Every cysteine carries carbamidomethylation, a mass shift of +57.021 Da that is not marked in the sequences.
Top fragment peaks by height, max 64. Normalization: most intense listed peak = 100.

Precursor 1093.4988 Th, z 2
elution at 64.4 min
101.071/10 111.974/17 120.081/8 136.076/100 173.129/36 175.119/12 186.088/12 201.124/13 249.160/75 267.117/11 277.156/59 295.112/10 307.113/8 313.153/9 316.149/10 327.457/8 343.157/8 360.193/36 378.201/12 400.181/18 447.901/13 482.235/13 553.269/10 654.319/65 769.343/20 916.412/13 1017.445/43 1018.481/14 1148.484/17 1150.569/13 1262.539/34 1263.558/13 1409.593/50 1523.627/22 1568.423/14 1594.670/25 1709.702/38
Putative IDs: {"YLTVDANFNMTFDTAGSYR": "firm"}
Elemental formula: C97H140N24O32S; Mass error: +2.0 ppm; Explained intensity: 83%; Bonds covered: 15 of 18; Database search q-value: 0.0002; Source protein: Major outer sheath protein (TPE_2758, S5ZXI9); Measured neutral mass: 2184.983 Da
Matched peaks:
120.08 → F immonium
136.08 → Y immonium
173.13 → internal TV-28
175.12 → y1
186.09 → internal AN
201.12 → internal TV
249.16 → a2
277.16 → b2
316.15 → internal TVD
360.19 → b3-18
378.20 → b3
400.18 → internal VDAN
482.24 → y4
553.27 → y5
654.32 → y6
769.34 → y7
916.41 → y8
1017.45 → y9
1148.48 → y10
1262.54 → y11
1409.59 → y12
1523.63 → y13
1594.67 → y14
1709.70 → y15

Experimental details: The enzyme used for digestion was trypsin. Mass spectrometer: Q Exactive.